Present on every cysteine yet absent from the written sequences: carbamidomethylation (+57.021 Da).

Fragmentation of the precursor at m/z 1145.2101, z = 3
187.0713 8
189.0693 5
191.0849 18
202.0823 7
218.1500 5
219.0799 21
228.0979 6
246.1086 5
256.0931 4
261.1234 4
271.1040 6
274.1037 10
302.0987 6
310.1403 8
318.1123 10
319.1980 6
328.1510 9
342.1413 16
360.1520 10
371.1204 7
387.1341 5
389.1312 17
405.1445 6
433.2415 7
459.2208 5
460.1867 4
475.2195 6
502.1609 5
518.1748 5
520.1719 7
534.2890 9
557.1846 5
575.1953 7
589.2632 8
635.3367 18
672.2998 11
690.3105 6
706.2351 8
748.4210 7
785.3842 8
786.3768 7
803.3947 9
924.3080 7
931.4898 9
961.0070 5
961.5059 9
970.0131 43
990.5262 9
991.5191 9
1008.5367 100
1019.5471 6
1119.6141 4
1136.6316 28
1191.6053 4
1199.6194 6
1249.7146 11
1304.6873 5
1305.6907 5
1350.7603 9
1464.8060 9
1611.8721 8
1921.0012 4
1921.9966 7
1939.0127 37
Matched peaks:
y(2)	218.1500
y(3)	319.1980
y(4)	433.2415
y(5)	534.2890
y(6)	635.3367
y(7)	748.4210
y(9)	1008.5367
y(10)	1136.6316
y(11)	1249.7146
y(12)	1350.7603
y(13)	1464.8060
y(14)	1611.8721
y(17)	1939.0127
y(17)(2+)	970.0131
y(18)(2+)	1019.5471
b(2)	219.0799
b(9)	924.3080
y(9)-H2O	990.5262
y(9)-NH3	991.5191
y(10)-NH3	1119.6141
y(17)-H2O	1921.0012
y(17)-NH3	1921.9966
y(17)-H2O(2+)	961.0070
y(17)-NH3(2+)	961.5059
b(4)-H2O	389.1312
b(5)-H2O	518.1748
a(2)	191.0849
int. GE	187.0713
int. MG	189.0693
int. NS	202.0823
int. SSA-H2O	228.0979
int. SSA	246.1086
int. GES-H2O	256.0931
int. PY	261.1234
int. GES	274.1037
int. DAD	302.0987
int. PTE-H2O	310.1403
int. MGE	318.1123
int. PTE	328.1510
int. NSSA	360.1520
int. MGES	405.1445
int. PTEF	475.2195
int. PTEFN	589.2632
int. PTEFNT	690.3105
Assignment: SMMGESDADINSSAVPTEFNTLKPYITTNTAK - very strong, 99%
Modifications: none | Formula: C146H233N37O54S2 | Precursor mass error: +0.6 ppm | Intensity explained: 80% | Cleavages seen: 16 of 31 | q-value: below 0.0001 | From protein: Two component regulator three Y domain protein (Fjoh_0602, A5FMD2) | Position in protein: 1493-1524 | Protein's organism: Flavobacterium johnsoniae | Stretches of unproven order: S1-M2, M3-D9, I10-A14, P16-E18, P24-Y25, A31-K32

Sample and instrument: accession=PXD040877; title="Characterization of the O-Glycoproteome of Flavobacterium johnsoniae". The sample is from Flavobacterium johnsoniae UW101. Protease: trypsin. Which instrument? Orbitrap Fusion Lumos.